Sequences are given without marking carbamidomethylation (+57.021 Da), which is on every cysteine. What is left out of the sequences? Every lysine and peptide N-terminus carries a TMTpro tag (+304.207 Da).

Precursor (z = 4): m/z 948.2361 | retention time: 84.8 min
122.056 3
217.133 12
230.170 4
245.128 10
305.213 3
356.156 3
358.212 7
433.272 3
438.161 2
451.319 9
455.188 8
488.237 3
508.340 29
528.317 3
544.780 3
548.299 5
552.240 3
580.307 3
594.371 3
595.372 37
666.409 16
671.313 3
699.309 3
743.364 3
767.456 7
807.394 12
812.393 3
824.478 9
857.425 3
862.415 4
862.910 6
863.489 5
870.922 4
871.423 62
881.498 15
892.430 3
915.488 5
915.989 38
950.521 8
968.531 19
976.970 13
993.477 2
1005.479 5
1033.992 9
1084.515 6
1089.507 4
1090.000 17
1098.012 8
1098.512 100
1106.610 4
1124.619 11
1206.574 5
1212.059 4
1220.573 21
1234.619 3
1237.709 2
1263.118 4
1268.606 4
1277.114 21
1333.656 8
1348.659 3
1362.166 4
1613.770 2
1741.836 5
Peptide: AGDSEQTLQNHQQPNGGEPFLIGVSGGTASGK
Probability correct: 99%
Formula: C149[13C]14H259N43[15N]4O56 | Calculated mass: 3788.9215 Da | Precursor mass error: -1.6 ppm | Backbone bonds with an ion: 25 of 31 | From protein: Uridine-cytidine kinase 2 (UCK2, Q9BZX2) | Position in protein: 2-33 | Protein's organism: Homo sapiens | Order not fixed by the main ion series: A1-G2, S4-Q6, L8-Q9, P14-N15, P19-F20
Identified fragments:
- 217.133: PF-CO internal
- 245.128: PF internal
- 305.213: cleaved tag
- 358.212: PFL internal
- 433.272: b2
- 451.319: y1
- 455.188: PNGGE internal
- 508.340: y2
- 528.317: PFLIG internal
- 548.299: b3
- 552.240: PNGGEP internal
- 595.372: y3
- 666.409: y4
- 743.364: b11++
- 767.456: y5
- 807.394: b12++
- 824.478: y6
- 862.415: b13-H2O++
- 862.910: b13-NH3++
- 863.489: y7-H2O
- 871.423: b13++
- 881.498: y7
- 892.430: b6
- 950.521: y8-H2O
- 968.531: y8
- 976.970: b15++
- 993.477: b7
- 1005.479: b16++
- 1033.992: b17++
- 1089.507: b18-H2O++
- 1090.000: b18-NH3++
- 1098.512: b18++
- 1106.610: y10-H2O
- 1124.619: y10
- 1212.059: b20-NH3++
- 1220.573: b20++
- 1234.619: b9
- 1237.709: y11
- 1268.606: b21-NH3++
- 1277.114: b21++
- 1333.656: b22++
- 1348.659: b10
- 1362.166: b23++
- 1613.770: b12
- 1741.836: b13

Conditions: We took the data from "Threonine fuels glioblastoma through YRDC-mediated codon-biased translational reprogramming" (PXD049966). Biological source: Homo sapiens. Recorded for this sample: strain: GSC456; material: glioblastoma stem cells; health: glioblastoma; fraction: 04. Protein cleavage by trypsin. Acquired on Orbitrap Fusion Lumos with HCD.